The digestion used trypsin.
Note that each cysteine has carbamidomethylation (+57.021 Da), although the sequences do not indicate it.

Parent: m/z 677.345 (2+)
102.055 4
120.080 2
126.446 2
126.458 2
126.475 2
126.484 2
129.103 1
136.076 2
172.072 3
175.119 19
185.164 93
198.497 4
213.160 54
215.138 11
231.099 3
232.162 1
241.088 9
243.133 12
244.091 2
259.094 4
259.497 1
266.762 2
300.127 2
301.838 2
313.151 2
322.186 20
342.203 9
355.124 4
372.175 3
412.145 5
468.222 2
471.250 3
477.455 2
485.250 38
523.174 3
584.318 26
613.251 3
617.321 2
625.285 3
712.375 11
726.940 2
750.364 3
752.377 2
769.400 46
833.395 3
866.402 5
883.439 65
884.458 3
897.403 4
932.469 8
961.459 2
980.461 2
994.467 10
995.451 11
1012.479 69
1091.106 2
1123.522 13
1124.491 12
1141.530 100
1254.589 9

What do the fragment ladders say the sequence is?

Precursor record: m/z 677.345 | charge 2+ | neutral mass 1352.675 Da.

y series from the C-terminal end, starting value H2O + H+ (19.018):
y1 175.119: +156.101 = R
y2 322.186: +147.067 = F
y3 485.250: +163.064 = Y
y4 584.318: +99.068 = V
y5 712.375: +128.057 = Q
y6 769.400: +57.025 = G
y7 883.439: +114.039 = N
y8 1012.479: +129.040 = E
y9 1141.530: +129.051 = E
Whole peptide (MH+) minus the last y ion: 212.15 = a gap (could be L/I + V, in either order)

b ions, from the N-terminus, starting at a proton (1.007):
b2 213.160: +212.153 = a gap (could be L/I + V, in either order)
b3 342.203: +129.043 = E
b4 471.250: +129.047 = E

That gives <gap 212.153>EENGQVYFR; these steps do not settle the rest.

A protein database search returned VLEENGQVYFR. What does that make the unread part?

212.153: VL, 212.152 by calculation
Total: 1352.672 Da calculated, 1352.675 Da from the precursor.

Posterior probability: 99%
Annotated peaks:
y9: 1141.53
a2: 185.16
y8: 1012.48
y7: 883.44
b2: 213.16
y6: 769.40
y3: 485.25
y4: 584.32
y2: 322.19
y1: 175.12
y9-H2O: 1123.52
int(LE): 243.13
y9-NH3: 1124.49
y5: 712.38
int(LE-CO): 215.14
y8-NH3: 995.45
y8-H2O: 994.47
b3: 342.20
y7-NH3: 866.40
int(EE): 259.09
immonium E: 102.06
int(EE-CO): 231.10
int(NG): 172.07
int(LEE): 372.18
b6-NH3: 625.29
b4: 471.25
y6-NH3: 752.38
immonium F: 120.08
y3-NH3: 468.22
immonium Y: 136.08
int(EN): 244.09